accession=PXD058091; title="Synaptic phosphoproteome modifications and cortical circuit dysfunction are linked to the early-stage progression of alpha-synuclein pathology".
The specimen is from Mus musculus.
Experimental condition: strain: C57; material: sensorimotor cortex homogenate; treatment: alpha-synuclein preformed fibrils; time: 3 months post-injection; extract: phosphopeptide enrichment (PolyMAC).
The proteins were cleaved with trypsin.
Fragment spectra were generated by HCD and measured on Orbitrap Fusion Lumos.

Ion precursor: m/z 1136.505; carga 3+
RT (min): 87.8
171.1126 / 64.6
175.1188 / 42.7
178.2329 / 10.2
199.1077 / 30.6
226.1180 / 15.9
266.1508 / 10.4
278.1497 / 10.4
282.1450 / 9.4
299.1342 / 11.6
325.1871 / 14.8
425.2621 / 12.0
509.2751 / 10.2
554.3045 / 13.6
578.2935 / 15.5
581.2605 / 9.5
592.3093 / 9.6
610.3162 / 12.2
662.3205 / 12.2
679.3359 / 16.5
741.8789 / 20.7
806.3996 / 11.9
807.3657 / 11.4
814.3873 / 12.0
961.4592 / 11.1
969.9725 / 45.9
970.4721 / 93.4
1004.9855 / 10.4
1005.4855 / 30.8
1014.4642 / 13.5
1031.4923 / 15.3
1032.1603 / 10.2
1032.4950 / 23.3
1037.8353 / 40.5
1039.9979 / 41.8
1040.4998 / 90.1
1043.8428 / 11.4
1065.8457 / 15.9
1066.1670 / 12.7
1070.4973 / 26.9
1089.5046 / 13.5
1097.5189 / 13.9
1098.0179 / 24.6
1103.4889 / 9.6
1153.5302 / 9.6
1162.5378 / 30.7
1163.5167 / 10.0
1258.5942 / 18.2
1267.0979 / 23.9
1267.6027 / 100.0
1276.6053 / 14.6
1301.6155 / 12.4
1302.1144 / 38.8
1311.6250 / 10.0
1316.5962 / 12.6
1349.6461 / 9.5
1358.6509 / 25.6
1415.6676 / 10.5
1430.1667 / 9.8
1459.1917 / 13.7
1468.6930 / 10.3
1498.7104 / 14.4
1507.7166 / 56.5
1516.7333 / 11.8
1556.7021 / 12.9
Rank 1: TPPSNLS(+79.97)PIEDAS(+79.97)PTEELRQAAEMEELHR
Certainty: strong, 85%
Other possibilities: something else (very weak, 15%)
Modifications: phosphorylation on S7 and phosphorylation on S13 | Chemical formula: C136H221N39O57P2S | Calculated monoisotopic mass: 3406.4789 Da | Intensity explained: 46% | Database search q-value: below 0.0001 | Observed mass: 3406.493 Da
Fragment ions:
y1	175.1188
y3	425.2621
y4	554.3045
y6	814.3873
y8	1014.4642
y12++	741.8789
y13++	806.3996
y16++	969.9725
b2	199.1077
b6	610.3162
y16-NH3++	961.4592
y18-H3PO4++	1039.9979
y19-H3PO4++	1097.5189
y22-H3PO4++	1267.0979
b3-H2O	278.1497
b6-H2O	592.3093
b7-H3PO4	679.3359
a2	171.1126
internal PPS	282.1450
internal PSN	299.1342
internal PPSNL	509.2751
y16++ 13C	970.4721
y18-H3PO4++ 13C	1040.4998
y19-H3PO4++ 13C	1098.0179